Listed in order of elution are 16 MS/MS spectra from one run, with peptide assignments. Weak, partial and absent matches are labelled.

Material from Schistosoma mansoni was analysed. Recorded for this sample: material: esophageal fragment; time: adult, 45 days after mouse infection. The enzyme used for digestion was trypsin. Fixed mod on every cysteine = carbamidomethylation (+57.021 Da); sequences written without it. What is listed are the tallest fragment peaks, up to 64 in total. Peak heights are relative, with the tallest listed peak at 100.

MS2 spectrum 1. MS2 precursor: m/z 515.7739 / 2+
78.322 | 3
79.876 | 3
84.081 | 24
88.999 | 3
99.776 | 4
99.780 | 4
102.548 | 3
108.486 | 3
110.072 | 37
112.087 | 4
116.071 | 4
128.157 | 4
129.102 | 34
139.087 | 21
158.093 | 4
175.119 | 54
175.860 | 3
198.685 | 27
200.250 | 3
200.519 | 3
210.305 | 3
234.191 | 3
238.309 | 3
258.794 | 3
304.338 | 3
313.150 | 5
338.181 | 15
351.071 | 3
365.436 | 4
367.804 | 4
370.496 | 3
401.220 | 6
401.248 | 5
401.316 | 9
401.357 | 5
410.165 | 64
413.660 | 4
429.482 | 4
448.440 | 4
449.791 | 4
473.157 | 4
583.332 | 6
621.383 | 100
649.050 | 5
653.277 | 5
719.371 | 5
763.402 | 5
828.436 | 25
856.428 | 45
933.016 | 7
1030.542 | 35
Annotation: -
Leading candidate: none found

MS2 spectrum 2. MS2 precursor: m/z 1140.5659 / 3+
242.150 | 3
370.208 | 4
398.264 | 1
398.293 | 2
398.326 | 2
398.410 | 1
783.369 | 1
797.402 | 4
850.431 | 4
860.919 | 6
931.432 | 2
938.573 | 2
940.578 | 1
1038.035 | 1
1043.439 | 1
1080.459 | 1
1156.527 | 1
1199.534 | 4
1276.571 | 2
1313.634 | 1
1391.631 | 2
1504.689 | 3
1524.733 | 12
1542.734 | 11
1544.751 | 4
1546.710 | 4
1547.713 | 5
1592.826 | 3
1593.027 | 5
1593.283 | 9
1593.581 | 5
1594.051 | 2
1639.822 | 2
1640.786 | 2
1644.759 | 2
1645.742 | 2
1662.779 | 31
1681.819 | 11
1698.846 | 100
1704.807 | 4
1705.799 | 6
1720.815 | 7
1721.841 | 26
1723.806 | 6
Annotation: -
Leading candidate: no peptide assigned

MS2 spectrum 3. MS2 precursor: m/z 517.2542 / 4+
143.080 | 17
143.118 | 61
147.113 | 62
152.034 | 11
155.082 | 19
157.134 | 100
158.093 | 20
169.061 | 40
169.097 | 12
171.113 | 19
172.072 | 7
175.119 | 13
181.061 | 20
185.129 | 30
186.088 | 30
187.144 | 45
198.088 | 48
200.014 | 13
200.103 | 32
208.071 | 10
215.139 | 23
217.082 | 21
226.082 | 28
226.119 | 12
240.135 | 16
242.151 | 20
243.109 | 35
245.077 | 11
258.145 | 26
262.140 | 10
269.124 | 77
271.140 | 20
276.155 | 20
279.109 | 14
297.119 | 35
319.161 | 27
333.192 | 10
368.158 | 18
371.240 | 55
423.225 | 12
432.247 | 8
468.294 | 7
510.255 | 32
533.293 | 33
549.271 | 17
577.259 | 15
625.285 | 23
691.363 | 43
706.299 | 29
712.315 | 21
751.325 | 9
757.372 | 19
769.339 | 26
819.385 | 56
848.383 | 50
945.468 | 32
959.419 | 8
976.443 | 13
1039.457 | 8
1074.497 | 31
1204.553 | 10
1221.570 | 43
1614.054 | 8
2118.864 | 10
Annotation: -
Leading candidate: no peptide assigned

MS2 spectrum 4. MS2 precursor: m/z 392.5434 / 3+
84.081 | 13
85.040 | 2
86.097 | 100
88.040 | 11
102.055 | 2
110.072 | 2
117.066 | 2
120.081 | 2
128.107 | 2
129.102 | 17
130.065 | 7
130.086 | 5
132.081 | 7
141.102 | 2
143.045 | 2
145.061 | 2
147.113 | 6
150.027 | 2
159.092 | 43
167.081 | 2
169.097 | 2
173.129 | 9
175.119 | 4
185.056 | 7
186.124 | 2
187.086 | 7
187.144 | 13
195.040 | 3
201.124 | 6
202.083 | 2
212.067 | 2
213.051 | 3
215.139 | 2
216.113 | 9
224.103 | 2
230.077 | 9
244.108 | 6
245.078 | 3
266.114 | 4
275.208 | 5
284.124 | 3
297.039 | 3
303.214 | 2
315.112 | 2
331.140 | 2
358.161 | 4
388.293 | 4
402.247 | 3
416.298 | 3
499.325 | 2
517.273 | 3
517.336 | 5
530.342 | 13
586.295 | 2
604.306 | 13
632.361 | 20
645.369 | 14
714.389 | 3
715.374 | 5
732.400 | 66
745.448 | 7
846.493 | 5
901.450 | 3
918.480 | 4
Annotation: -
Leading candidate: no confident match

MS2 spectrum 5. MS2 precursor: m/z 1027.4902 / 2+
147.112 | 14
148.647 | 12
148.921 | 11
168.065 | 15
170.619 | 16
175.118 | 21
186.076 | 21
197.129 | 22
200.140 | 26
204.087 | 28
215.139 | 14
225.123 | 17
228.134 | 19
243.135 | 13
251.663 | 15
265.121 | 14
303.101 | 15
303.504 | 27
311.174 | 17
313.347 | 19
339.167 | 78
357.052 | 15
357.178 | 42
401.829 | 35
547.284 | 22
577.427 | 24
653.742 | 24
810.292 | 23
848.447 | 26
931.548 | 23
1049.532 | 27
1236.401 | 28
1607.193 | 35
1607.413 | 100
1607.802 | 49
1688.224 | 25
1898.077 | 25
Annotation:
* 147.112 = y1
* 547.284 = y5
* 848.447 = y8
* 1049.532 = y10
* 243.135 = b2
* 357.178 = b3
* 200.140 = y2-H2O
* 225.123 = b2-H2O
* 339.167 = b3-H2O
* 215.139 = a2
Leading candidate: ELNLTSTDMNSTTVNNTAK, 0.90

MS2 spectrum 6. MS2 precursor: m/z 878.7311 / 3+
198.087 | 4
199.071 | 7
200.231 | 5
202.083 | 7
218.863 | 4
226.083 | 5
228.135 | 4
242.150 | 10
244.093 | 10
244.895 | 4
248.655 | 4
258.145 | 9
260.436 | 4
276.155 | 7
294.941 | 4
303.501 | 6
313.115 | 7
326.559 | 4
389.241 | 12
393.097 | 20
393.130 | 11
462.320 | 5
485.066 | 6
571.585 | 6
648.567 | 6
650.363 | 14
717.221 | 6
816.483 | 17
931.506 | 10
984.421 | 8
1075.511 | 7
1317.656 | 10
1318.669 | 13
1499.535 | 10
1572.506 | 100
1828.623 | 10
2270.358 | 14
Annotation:
* 276.155 = y2
* 389.241 = y3
* 816.483 = y7
* 931.506 = y8
* 258.145 = y2-H2O
* 244.093 = b3-H2O
Leading candidate: SSSNESDSQSNDHNTLDSLNIIEK, 0.60

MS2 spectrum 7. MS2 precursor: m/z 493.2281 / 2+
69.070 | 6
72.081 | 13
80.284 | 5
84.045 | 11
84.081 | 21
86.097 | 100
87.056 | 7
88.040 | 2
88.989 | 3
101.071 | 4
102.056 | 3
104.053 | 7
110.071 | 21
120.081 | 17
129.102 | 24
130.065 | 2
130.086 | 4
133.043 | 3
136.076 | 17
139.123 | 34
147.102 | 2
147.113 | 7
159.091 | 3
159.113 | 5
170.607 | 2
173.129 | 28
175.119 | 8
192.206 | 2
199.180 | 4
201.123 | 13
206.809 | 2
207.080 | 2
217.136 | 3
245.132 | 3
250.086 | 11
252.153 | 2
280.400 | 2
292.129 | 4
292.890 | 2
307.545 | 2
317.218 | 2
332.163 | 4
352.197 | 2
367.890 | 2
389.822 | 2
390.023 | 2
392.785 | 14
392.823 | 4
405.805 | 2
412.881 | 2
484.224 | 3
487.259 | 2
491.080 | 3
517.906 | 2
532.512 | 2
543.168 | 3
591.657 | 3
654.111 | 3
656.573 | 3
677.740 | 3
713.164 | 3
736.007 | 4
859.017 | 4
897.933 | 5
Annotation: -
Leading candidate: no confident match

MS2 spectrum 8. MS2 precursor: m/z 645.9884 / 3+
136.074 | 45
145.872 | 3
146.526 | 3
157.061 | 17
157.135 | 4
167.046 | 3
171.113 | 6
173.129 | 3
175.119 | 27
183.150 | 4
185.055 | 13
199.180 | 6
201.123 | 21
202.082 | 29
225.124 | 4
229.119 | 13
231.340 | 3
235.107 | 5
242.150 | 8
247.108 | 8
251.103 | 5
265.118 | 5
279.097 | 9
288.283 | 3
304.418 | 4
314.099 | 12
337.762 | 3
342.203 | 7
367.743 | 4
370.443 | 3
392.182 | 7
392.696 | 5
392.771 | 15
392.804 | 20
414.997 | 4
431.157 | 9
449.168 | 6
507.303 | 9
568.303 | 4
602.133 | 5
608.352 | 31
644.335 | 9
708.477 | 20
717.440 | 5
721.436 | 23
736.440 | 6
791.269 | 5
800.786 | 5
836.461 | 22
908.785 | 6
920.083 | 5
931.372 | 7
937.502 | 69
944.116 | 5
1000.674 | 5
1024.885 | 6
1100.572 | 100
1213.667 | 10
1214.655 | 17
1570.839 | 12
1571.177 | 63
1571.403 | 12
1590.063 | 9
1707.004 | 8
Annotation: -
Leading candidate: unidentified

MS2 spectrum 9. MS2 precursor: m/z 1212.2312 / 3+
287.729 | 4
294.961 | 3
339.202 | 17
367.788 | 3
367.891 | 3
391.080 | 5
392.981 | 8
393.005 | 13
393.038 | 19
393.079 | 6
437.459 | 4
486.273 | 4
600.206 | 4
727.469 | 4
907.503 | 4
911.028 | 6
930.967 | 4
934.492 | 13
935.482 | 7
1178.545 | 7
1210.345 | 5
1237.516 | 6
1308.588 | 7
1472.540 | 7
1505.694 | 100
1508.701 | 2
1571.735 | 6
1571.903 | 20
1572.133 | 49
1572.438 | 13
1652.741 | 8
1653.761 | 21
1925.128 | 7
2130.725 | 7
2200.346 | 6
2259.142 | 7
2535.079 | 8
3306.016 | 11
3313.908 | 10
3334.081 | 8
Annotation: -
Leading candidate: no peptide assigned

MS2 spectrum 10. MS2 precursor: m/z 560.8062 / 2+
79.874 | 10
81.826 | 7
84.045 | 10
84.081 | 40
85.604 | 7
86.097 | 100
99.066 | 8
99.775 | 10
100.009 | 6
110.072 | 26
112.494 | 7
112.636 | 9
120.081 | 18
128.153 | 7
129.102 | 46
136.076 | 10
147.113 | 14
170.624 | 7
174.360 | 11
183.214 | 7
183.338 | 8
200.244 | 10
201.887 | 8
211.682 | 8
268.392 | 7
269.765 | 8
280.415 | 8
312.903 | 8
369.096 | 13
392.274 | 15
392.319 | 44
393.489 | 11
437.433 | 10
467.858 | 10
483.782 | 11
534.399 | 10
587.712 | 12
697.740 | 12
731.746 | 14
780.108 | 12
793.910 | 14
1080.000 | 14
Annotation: -
Leading candidate: none found

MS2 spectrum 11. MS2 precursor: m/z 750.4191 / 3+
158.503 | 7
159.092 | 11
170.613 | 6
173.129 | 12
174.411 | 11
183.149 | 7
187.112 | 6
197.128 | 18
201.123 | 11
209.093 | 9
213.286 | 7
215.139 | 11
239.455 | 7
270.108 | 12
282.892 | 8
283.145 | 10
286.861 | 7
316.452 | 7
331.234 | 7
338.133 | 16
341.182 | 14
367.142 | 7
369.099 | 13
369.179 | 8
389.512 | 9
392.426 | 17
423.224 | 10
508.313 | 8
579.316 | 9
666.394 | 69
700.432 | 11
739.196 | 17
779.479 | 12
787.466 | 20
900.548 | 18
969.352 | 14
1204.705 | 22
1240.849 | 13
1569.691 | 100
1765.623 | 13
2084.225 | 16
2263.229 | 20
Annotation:
* 331.234 = y3
* 700.432 = y8
* 787.466 = y9
* 900.548 = y10
* 201.123 = y2-NH3
* 215.139 = a2
Leading candidate: EIKGLSFAENFLLSGAAAVIAK, 0.60

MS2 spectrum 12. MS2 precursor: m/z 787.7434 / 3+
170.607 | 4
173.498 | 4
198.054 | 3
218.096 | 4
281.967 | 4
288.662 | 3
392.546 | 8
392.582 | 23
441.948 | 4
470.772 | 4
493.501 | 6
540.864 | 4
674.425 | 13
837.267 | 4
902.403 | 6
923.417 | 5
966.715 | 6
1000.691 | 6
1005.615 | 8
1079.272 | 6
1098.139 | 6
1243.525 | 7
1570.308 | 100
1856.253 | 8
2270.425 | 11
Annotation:
* 674.425 = y6
* 1005.615 = y9
* 1243.525 = b12
* 218.096 = a2
Leading candidate: NMPGDATENEIALFAIPFGLLK, 0.60

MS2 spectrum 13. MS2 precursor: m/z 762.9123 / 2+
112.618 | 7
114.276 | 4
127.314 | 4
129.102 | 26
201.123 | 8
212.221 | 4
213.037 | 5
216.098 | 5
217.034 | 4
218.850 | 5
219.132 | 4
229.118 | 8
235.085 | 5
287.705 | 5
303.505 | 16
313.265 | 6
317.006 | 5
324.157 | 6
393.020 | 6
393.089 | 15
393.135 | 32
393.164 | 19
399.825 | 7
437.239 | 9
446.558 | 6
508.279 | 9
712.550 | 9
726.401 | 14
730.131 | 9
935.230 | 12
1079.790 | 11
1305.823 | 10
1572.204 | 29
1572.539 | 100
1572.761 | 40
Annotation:
* 219.132 = y2
* 726.401 = y7
* 229.118 = b2
* 201.123 = a2
Leading candidate: DLSQLELPPELASL, 0.60

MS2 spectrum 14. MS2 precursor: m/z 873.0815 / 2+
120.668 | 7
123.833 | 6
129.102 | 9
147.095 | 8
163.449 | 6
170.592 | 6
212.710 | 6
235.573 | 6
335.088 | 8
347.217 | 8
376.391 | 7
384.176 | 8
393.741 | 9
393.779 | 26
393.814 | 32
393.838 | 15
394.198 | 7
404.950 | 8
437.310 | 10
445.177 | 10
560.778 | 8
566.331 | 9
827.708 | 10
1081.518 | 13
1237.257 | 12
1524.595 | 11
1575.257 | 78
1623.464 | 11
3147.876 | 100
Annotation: -
Leading candidate: no peptide assigned

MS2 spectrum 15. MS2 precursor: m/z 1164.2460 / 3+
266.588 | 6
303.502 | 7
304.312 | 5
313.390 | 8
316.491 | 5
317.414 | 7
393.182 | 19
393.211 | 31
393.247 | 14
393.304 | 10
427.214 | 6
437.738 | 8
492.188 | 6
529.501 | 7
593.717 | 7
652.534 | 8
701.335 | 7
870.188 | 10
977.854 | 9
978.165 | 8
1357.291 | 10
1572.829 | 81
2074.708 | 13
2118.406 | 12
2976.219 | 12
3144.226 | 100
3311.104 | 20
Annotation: -
Leading candidate: unassigned

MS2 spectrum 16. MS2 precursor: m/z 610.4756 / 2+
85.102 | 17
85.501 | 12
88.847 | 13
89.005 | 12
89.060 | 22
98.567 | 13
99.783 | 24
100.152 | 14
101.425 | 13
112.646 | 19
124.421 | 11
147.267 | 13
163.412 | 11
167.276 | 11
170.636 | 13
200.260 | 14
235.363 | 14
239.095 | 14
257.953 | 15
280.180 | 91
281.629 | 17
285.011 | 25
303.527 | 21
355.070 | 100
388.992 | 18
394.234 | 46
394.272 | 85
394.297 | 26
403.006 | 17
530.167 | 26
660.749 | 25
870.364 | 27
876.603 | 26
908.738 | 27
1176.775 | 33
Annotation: -
Leading candidate: unassigned